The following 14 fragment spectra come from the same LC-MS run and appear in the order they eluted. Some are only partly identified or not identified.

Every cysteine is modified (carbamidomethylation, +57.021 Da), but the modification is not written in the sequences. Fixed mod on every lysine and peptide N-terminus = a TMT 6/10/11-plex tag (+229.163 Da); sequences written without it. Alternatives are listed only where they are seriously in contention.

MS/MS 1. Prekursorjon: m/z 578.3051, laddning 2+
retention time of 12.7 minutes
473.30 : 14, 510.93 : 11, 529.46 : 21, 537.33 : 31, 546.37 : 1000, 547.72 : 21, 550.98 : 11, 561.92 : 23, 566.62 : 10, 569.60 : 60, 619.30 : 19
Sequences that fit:
1. FLEM(ox)NTR	0.35
2. none of these	0.65
Peaks accounted for:
- 537.33: y(4)

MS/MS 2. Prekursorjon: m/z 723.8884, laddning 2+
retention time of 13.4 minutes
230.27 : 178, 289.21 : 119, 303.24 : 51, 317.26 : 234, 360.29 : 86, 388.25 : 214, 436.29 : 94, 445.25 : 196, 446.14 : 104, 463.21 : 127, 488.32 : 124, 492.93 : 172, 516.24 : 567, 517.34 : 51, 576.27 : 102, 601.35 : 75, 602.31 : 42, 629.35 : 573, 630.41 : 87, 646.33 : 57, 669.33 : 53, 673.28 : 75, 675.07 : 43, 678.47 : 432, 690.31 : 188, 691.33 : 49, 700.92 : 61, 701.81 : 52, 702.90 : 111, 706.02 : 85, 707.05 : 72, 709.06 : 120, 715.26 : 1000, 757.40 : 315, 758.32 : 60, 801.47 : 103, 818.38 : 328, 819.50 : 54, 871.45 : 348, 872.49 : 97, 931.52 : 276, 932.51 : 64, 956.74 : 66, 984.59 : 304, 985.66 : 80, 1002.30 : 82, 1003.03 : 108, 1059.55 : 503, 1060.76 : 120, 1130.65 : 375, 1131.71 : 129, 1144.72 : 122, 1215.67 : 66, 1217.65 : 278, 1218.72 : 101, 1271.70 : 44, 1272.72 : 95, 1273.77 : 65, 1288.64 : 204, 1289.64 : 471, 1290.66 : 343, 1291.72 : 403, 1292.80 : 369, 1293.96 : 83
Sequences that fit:
1. SAGAIQNLCAGR	0.99
Error: +0.7 ppm | Share of listed intensity explained: 62% | Bonds covered: 11 of 11 | Protein match: Catenin delta-1 (CTNND1, O60716)
Peaks accounted for:
- 289.21: a(1)
- 303.24: y(3)
- 317.26: b(1)
- 360.29: a(2)
- 388.25: b(2)
- 445.25: b(3)
- 463.21: y(4)
- 488.32: a(4)
- 516.24: b(4)
- 517.34: b(4) 13C
- 576.27: y(5)
- 601.35: a(5)
- 629.35: b(5)
- 630.41: b(5) 13C
- 673.28: y(6)-NH3
- 690.31: y(6)
- 691.33: y(6) 13C
- 715.26: p-H2O²⁺
- 757.40: b(6)
- 758.32: b(6) 13C
- 818.38: y(7)
- 819.50: y(7) 13C
- 871.45: b(7)
- 872.49: b(7) 13C
- 931.52: y(8)
- 932.51: y(8) 13C
- 984.59: b(8)
- 985.66: b(8) 13C
- 1059.55: y(10)
- 1130.65: y(11)
- 1131.71: y(11) 13C
- 1144.72: b(9)
- 1215.67: b(10)
- 1272.72: b(11)
- 1273.77: b(11) 13C

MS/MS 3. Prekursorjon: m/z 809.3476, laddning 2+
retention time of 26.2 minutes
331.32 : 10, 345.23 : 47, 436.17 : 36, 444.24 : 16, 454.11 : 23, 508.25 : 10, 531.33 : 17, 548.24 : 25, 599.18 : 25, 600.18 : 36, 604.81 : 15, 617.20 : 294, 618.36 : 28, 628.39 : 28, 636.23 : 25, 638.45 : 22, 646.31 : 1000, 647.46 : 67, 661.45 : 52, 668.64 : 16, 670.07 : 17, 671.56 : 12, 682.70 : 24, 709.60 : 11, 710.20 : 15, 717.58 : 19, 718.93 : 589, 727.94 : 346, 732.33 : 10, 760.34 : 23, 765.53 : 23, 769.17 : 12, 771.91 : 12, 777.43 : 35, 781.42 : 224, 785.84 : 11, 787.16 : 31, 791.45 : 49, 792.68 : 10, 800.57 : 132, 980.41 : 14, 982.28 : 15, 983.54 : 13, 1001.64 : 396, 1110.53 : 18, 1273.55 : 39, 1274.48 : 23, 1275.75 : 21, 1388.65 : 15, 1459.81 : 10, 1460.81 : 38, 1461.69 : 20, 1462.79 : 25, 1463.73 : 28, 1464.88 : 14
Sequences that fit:
1. DYQYSDQGIDY, carrying a sodium ion in place of a proton (+21.982 Da) at an undetermined site	0.90
Protein match: Calponin-3 (CNN3, Q15417)
Peaks accounted for:
- 345.23: b(1)
- 599.18: y(5)-H2O
- 600.18: y(5)-NH3
- 617.20: y(5)
- 636.23: b(3)
- 781.42: b(4)-H2O
- 800.57: p-H2O²⁺
- 1001.64: b(6)
- 1273.55: y(10)
- 1274.48: y(10) 13C

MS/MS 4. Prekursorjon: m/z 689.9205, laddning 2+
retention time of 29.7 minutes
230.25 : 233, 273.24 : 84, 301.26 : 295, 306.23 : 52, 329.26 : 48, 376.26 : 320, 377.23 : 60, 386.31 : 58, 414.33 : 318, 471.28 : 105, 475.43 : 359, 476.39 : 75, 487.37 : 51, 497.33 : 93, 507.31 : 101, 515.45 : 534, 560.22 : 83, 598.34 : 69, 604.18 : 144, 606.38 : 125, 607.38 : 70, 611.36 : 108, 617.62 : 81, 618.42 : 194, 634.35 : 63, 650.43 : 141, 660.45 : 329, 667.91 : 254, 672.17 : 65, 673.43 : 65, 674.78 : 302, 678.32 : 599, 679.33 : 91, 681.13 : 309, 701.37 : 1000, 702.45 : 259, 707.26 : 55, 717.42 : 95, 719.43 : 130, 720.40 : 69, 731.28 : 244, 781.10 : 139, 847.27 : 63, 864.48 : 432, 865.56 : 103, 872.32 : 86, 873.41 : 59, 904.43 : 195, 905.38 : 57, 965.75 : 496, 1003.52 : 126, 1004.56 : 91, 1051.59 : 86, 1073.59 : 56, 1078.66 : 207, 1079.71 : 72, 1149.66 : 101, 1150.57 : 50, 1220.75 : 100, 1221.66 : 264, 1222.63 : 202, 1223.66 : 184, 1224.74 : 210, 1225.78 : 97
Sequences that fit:
1. ALTYPEVK	0.99
Error: -0.7 ppm | Share of listed intensity explained: 62% | Bonds covered: 7 of 7 | Protein match: Ras GTPase-activating-like protein IQGAP2 (IQGAP2, Q13576)
Peaks accounted for:
- 273.24: a(1)
- 301.26: b(1)
- 376.26: y(1)
- 377.23: y(1) 13C
- 386.31: a(2)
- 414.33: b(2)
- 475.43: y(2)
- 476.39: y(2) 13C
- 487.37: a(3)
- 497.33: b(3)-H2O
- 515.45: b(3)
- 604.18: y(3)
- 650.43: a(4)
- 660.45: b(4)-H2O
- 678.32: b(4)
- 679.33: b(4) 13C
- 681.13: p-H2O²⁺
- 701.37: y(4)
- 702.45: y(4) 13C
- 864.48: y(5)
- 865.56: y(5) 13C
- 904.43: b(6)
- 905.38: b(6) 13C
- 965.75: y(6)
- 1003.52: b(7)
- 1004.56: b(7) 13C
- 1078.66: y(7)
- 1079.71: y(7) 13C

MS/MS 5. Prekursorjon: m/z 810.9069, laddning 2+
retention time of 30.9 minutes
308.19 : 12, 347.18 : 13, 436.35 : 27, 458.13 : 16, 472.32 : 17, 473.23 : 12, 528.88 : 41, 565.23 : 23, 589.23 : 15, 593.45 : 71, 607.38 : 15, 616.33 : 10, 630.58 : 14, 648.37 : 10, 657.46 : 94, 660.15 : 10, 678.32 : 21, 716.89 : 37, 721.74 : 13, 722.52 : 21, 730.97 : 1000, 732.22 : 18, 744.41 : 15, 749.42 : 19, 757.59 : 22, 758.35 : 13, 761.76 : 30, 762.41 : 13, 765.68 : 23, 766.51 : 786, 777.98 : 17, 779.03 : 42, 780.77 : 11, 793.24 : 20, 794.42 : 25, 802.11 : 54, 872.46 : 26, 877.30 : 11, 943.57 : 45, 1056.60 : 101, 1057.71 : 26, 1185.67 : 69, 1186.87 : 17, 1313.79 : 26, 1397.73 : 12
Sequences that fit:
1. EEQQQALEQFAA	0.99
Error: -0.1 ppm | Share of listed intensity explained: 17% | Bonds covered: 5 of 11 | Protein match: Band 4.1-like protein 3 (EPB41L3, Q9Y2J2)
Peaks accounted for:
- 436.35: y(4)
- 565.23: y(5)
- 657.46: b(9)²⁺
- 678.32: y(6)
- 802.11: p-H2O²⁺
- 872.46: b(5)
- 943.57: b(6)
- 1056.60: b(7)
- 1057.71: b(7) 13C
- 1185.67: b(8)
- 1313.79: b(9)

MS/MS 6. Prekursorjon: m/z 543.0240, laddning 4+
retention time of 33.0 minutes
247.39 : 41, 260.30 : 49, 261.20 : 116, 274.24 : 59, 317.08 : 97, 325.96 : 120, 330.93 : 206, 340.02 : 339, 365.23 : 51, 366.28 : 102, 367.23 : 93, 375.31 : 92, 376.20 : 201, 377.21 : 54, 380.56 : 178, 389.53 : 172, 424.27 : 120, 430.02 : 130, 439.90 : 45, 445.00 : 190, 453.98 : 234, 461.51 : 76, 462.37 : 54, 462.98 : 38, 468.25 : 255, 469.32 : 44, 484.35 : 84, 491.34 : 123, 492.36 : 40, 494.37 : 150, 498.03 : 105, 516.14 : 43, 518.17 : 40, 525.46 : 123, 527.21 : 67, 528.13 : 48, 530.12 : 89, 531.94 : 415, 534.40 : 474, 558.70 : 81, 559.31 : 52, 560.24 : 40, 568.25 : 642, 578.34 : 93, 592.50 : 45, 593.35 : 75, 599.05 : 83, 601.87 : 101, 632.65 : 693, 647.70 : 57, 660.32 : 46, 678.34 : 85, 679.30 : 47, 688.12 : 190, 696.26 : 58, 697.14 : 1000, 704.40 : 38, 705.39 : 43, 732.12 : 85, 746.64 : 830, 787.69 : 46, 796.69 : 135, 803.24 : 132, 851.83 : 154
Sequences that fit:
1. HTPLVEFEEEESDK with a sodium ion in place of a proton (+21.982 Da) (unlocalised)	0.90
Protein match: Methylcrotonoyl-CoA carboxylase subunit alpha, mitochondrial (MCCC1, Q96RQ3)
Peaks accounted for:
- 340.02: b(4)²⁺
- 376.20: y(1)
- 377.21: y(1) 13C
- 389.53: b(5)²⁺
- 453.98: b(6)²⁺
- 468.25: b(2)
- 469.32: b(2) 13C
- 491.34: y(2)
- 492.36: y(2) 13C
- 494.37: y(6)²⁺
- 527.21: b(7)²⁺
- 558.70: y(7)²⁺
- 578.34: y(3)
- 632.65: y(8)²⁺
- 660.32: b(4)-H2O
- 678.34: b(4)
- 679.30: b(4) 13C
- 697.14: y(9)²⁺
- 732.12: b(10)²⁺
- 746.64: y(10)²⁺
- 796.69: b(11)²⁺
- 803.24: y(11)²⁺
- 851.83: y(12)²⁺

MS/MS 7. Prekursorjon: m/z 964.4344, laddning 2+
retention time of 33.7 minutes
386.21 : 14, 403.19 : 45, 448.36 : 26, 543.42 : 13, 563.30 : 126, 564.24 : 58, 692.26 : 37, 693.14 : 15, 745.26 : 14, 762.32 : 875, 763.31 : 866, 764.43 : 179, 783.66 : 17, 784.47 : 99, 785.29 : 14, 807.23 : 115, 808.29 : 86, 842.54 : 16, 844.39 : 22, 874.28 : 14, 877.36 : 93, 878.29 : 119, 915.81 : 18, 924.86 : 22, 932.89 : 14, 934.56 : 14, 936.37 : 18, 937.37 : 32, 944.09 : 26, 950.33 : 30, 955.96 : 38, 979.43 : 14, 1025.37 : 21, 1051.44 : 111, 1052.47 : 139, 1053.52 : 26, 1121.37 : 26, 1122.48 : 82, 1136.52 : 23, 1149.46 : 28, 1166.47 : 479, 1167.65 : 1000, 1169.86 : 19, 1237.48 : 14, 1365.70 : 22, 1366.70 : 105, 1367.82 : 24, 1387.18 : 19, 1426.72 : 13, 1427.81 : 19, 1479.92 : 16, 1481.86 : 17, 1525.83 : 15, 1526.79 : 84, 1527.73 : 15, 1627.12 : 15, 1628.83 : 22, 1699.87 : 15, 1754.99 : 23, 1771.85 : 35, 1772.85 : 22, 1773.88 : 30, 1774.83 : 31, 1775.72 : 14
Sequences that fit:
1. AFDEDEDDPYVPMR	0.99
Error: +1.8 ppm | Share of listed intensity explained: 37% | Bonds covered: 8 of 13 | Protein match: Insulin receptor substrate 4 (IRS4, O14654)
Peaks accounted for:
- 403.19: y(3)
- 448.36: b(2)
- 563.30: b(3)
- 564.24: b(3) 13C
- 692.26: b(4)
- 693.14: b(4) 13C
- 762.32: y(6)
- 807.23: b(5)
- 877.36: y(7)
- 936.37: b(6)
- 1051.44: b(7)
- 1121.37: y(9)
- 1149.46: b(8)-NH3
- 1166.47: b(8)
- 1365.70: y(11)

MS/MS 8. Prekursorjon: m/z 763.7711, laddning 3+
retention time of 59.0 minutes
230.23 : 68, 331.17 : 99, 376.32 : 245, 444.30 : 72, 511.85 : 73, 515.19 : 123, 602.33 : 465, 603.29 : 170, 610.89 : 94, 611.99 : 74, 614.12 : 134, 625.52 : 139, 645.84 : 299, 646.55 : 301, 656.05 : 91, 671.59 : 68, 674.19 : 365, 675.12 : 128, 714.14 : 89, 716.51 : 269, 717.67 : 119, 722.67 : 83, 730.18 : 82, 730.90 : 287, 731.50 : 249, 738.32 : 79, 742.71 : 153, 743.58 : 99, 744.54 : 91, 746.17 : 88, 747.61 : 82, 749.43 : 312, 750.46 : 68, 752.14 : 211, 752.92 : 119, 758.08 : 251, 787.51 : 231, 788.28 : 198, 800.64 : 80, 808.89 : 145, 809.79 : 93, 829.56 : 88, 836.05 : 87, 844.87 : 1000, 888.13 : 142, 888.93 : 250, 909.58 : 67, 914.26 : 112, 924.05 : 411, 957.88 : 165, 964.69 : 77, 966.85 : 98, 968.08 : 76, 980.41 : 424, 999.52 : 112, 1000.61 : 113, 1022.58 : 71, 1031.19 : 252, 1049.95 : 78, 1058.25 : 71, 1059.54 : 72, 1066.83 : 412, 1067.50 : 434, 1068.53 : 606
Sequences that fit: no peptide assigned

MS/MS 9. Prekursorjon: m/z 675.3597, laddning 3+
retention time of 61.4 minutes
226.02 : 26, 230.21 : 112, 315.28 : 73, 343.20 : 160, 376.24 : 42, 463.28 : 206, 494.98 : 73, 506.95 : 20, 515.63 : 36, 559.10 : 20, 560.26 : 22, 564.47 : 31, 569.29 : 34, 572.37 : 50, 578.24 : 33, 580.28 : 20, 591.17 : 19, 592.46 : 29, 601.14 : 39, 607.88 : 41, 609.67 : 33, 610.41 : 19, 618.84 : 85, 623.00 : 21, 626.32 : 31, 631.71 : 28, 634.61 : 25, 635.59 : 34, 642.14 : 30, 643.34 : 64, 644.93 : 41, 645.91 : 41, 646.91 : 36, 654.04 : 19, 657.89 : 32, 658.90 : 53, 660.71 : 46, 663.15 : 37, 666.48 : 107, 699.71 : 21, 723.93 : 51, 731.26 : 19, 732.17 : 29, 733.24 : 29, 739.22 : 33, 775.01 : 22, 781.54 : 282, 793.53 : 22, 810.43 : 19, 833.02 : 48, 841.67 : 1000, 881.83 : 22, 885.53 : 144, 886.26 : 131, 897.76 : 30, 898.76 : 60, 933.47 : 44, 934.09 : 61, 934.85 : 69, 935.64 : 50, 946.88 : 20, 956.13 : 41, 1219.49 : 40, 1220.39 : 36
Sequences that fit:
1. IPWIAPECVEDSK with a sodium ion in place of a proton (+21.982 Da); the site is not settled	0.90
Protein match: Tyrosine-protein kinase JAK1 (JAK1, P23458)
Peaks accounted for:
- 315.28: a(1)
- 343.20: b(1)
- 376.24: y(1)
- 463.28: y(2)
- 560.26: y(3)-H2O
- 578.24: y(3)
- 607.88: y(8)²⁺
- 626.32: b(3)
- 643.34: y(9)²⁺
- 723.93: b(10)²⁺
- 781.54: b(11)²⁺
- 810.43: b(5)
- 841.67: y(12)²⁺

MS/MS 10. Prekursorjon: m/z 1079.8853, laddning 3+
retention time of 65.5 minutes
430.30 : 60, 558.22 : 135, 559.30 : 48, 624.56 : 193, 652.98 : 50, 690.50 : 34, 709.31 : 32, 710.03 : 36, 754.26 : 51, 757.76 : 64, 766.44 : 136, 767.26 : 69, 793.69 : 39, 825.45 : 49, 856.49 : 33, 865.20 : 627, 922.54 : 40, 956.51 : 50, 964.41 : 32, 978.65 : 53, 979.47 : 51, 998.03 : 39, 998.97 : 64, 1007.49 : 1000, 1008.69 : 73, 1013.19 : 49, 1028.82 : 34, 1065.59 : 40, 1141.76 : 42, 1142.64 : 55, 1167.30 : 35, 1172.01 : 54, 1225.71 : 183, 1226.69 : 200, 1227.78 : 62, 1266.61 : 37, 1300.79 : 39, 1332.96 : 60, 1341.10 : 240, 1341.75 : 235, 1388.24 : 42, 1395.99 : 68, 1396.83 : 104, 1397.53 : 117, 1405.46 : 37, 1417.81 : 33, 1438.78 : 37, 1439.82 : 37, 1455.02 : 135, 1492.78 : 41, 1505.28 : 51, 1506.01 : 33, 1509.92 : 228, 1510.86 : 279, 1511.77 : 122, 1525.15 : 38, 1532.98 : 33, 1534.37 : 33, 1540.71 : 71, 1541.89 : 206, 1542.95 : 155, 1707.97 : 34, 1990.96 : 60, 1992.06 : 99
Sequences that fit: no reliable match

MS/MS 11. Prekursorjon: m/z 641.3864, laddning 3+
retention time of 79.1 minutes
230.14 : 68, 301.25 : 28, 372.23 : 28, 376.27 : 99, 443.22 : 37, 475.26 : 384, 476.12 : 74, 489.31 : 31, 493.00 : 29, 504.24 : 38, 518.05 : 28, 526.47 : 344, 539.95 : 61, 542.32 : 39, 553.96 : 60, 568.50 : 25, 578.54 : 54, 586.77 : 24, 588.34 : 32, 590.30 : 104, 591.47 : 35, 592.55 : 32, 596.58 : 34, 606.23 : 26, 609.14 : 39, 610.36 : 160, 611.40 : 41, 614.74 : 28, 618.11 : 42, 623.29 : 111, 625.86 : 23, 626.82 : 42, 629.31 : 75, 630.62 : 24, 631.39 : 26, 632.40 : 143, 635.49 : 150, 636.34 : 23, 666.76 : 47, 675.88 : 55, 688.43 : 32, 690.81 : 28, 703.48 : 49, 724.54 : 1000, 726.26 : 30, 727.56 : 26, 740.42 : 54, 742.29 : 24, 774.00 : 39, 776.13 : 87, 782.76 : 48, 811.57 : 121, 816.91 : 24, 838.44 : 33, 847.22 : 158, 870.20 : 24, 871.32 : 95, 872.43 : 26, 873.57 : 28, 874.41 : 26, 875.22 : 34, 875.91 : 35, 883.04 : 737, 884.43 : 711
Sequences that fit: no reliable match

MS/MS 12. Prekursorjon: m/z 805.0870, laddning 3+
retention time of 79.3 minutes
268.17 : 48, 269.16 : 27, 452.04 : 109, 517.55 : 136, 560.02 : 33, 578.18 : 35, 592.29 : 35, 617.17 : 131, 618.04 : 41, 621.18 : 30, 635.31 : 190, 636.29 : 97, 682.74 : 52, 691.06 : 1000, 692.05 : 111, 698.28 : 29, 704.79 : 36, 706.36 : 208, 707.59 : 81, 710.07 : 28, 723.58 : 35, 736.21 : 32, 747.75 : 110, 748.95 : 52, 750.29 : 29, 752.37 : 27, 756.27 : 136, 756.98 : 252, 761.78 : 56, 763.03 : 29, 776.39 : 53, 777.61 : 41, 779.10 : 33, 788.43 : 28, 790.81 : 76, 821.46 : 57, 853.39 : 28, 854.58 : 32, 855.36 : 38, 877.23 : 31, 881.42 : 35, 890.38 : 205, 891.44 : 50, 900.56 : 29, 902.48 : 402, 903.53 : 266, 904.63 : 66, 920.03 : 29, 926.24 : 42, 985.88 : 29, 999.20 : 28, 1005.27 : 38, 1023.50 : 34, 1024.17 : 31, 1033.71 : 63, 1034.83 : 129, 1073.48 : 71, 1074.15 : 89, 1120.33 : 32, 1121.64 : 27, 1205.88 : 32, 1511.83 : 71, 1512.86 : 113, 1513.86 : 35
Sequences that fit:
1. IYAEDPSNNFMPVAGPLVHL	0.90
Error: +1.7 ppm | Share of listed intensity explained: 52% | Bonds covered: 6 of 19 | Protein match: Methylcrotonoyl-CoA carboxylase subunit alpha, mitochondrial (MCCC1, Q96RQ3)
Peaks accounted for:
- 452.04: y(9)²⁺
- 517.55: y(10)²⁺
- 635.31: y(6)
- 636.29: y(6) 13C
- 691.06: b(10)²⁺
- 704.79: y(13)²⁺
- 706.36: y(7) or b(4)
- 756.27: b(11)²⁺
- 821.46: b(5)
- 890.38: b(14)²⁺ or a(6)
- 902.48: y(9)
- 903.53: y(9) 13C
- 1023.50: b(17)²⁺

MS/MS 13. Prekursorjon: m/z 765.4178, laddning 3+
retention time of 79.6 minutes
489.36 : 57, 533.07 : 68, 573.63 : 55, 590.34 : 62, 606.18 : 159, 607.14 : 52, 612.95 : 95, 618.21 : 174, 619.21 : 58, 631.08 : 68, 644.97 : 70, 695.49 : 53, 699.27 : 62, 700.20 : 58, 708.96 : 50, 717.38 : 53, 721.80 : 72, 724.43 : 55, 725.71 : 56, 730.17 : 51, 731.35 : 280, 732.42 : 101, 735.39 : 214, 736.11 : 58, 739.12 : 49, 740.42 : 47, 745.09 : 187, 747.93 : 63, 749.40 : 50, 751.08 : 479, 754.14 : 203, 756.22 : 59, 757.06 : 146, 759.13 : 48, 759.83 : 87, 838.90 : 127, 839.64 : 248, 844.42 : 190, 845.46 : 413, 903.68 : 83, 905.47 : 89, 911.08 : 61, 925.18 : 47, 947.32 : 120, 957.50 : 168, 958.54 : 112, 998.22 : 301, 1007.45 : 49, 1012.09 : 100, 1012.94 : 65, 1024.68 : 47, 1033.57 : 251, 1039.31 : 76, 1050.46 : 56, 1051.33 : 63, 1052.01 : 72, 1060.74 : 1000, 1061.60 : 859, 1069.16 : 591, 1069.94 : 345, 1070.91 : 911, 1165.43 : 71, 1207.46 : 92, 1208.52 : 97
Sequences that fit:
1. ATSELILLPVTGLECVGDR, carrying a sodium ion in place of a proton (+21.982 Da) at an undetermined site	0.90
Protein match: tRNA (34-2'-O)-methyltransferase regulator WDR6 (WDR6, Q9NNW5)
Peaks accounted for:
- 489.36: b(3)
- 606.18: y(5)
- 607.14: y(5) 13C
- 612.95: y(11)²⁺
- 618.21: b(4)
- 619.21: b(4) 13C
- 725.71: y(13)²⁺
- 731.35: b(5)
- 732.42: b(5) 13C
- 838.90: y(15)²⁺
- 844.42: b(6)
- 845.46: b(14)²⁺
- 903.68: y(16)²⁺
- 947.32: y(17)²⁺
- 957.50: b(7)
- 958.54: b(7) 13C
- 1060.74: b(18)²⁺
- 1207.46: y(11)-NH3

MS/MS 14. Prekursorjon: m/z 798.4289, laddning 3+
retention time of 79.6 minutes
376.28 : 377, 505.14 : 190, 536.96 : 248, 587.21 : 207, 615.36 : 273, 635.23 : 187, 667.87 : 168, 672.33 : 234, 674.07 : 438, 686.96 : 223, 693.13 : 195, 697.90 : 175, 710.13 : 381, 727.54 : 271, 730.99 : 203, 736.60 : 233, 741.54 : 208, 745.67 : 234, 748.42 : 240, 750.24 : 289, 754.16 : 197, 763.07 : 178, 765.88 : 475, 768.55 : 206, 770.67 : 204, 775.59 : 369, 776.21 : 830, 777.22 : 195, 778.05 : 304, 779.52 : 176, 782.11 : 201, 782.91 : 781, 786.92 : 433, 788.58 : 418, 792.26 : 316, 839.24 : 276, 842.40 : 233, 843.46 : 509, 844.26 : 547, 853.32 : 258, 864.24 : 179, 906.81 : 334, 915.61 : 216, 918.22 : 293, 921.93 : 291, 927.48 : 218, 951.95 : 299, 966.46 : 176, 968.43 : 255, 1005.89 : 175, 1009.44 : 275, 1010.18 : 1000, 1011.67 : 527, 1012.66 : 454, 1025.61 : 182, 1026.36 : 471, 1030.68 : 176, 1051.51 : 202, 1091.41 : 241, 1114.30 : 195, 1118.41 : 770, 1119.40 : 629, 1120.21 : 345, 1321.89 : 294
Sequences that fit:
1. LGGSLADSYLDEGFLLDK, carrying a sodium ion in place of a proton (+21.982 Da) at an undetermined site	0.25
2. none of these	0.75
Peaks accounted for:
- 376.28: y(1)
- 536.96: y(7)²⁺
- 776.21: y(11)²⁺
- 839.24: b(14)²⁺
- 843.46: b(7)
- 951.95: b(16)²⁺
- 1009.44: b(17)²⁺
- 1026.36: y(17)²⁺
- 1321.89: b(11)

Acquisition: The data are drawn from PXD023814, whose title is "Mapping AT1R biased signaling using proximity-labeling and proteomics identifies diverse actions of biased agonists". Species of origin: Homo sapiens. Protease used: trypsin. The data were collected using CID fragmentation. Low-resolution MS/MS; allow 0.5 m/z on fragment masses.